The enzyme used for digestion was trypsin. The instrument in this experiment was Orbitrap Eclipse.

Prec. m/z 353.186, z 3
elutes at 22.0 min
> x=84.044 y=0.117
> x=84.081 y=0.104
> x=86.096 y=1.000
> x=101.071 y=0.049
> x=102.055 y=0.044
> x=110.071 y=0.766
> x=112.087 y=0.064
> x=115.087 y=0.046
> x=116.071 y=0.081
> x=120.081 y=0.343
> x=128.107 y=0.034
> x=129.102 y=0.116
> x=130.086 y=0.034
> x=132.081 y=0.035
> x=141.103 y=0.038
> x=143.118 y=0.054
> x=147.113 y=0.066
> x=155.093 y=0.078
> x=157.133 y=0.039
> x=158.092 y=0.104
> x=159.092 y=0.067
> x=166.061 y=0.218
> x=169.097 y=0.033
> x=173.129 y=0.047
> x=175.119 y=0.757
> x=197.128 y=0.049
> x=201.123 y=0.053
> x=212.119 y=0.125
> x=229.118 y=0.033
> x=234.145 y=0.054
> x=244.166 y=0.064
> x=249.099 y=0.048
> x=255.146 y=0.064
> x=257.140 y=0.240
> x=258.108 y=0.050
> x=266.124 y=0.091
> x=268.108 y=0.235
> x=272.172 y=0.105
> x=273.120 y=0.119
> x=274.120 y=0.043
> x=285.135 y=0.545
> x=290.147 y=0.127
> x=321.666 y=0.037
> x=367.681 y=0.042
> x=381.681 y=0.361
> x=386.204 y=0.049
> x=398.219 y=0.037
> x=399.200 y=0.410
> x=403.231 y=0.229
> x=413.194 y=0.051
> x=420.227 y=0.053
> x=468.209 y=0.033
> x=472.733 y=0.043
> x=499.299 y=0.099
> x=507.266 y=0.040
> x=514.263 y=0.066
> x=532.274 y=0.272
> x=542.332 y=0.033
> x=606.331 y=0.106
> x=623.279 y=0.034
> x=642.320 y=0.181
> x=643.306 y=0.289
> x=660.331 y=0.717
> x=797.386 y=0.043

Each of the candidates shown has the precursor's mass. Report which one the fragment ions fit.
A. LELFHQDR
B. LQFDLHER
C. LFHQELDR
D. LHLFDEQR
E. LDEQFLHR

LFHQELDR, choice C. Matched b and y fragment ions: 3 for A, 2 for B, 9 for C, 2 for D and 3 for E.

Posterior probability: 99%
Assignments:
  175.12 y1
  290.15 y2
  403.23 y3
  532.27 y4
  660.33 y5
  797.39 y6
  399.20 y6++
  472.73 y7++
  398.22 b3
  158.09 y1-NH3
  273.12 y2-NH3
  386.20 y3-NH3
  514.26 y4-H2O
  642.32 y5-H2O
  643.31 y5-NH3
  321.67 y5-H2O++
  201.12 internal-LD-CO
  229.12 internal-LD
  257.14 internal-FH-CO
  258.11 internal-QE
  266.12 internal-HQ
  285.14 internal-FH
  413.19 internal-FHQ
  84.04 imm. E-H2O
  86.10 imm. L/I
  101.07 imm. Q
  102.06 imm. E
  110.07 imm. H
  112.09 imm. R-NH3
  120.08 imm. F